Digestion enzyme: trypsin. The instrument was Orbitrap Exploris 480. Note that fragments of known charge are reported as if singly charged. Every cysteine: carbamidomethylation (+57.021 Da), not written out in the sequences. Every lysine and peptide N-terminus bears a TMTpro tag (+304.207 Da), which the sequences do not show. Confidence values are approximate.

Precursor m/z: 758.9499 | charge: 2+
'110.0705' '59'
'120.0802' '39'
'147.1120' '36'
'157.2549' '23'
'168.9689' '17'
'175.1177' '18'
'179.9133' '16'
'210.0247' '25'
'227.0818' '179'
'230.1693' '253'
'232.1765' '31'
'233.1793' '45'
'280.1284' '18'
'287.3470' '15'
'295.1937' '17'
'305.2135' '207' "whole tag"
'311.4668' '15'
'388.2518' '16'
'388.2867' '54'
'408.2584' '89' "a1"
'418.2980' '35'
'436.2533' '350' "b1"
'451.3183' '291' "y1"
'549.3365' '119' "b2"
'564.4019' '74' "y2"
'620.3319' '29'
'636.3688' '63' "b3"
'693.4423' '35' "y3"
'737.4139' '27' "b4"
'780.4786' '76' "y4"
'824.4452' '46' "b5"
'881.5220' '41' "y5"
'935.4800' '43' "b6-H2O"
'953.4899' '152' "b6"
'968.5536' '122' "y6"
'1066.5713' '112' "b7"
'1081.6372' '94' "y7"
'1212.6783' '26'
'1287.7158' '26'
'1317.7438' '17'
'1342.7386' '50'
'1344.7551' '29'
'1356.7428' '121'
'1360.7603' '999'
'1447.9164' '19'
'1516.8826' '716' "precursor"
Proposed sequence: MISTSEIK, 99%
PTMs: only the fixed ones | Theoretical neutral mass: 1515.8828 Da | Precursor mass error: +1.6 ppm | Backbone bonds with an ion: 7 of 7 | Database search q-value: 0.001 | Peptide ends: one end was not made by the enzyme